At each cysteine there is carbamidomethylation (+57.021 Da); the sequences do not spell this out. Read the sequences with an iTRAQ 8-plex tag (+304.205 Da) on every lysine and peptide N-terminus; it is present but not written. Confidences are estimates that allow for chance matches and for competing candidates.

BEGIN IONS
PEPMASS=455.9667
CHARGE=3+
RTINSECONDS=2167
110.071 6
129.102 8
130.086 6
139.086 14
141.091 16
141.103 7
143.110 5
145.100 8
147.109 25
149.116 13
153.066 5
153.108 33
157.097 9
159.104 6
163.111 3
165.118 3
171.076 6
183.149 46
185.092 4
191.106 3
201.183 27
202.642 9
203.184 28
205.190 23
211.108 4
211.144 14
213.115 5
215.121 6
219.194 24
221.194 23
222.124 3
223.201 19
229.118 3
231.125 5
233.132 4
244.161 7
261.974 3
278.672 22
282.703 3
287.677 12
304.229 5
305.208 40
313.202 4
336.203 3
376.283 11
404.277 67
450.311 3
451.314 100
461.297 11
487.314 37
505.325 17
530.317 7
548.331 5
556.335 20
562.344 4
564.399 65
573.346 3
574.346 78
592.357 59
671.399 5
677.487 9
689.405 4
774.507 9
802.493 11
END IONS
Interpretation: VTSPIIK [more likely than not, 65%] / VTSPLLK [less likely, 35%]
Observed mass: 1364.878 Da
Ion assignments for the leading candidate: 451.314 y_1; 564.399 y_2; 282.703 y_2^2; 677.487 y_3; 404.277 b_1; 505.325 b_2; 592.357 b_3; 689.405 b_4; 802.493 b_5; 487.314 b_2-H2O; 574.346 b_3-H2O; 671.399 b_4-H2O; 376.283 a_1; 157.097 int. SP-CO; 183.149 int. PI-CO; 185.092 int. SP; 211.144 int. PI; 305.208 intact tag

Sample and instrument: The biological source of the sample is Capra hircus. The sample was digested using trypsin. The peptides were measured on Q Exactive HF.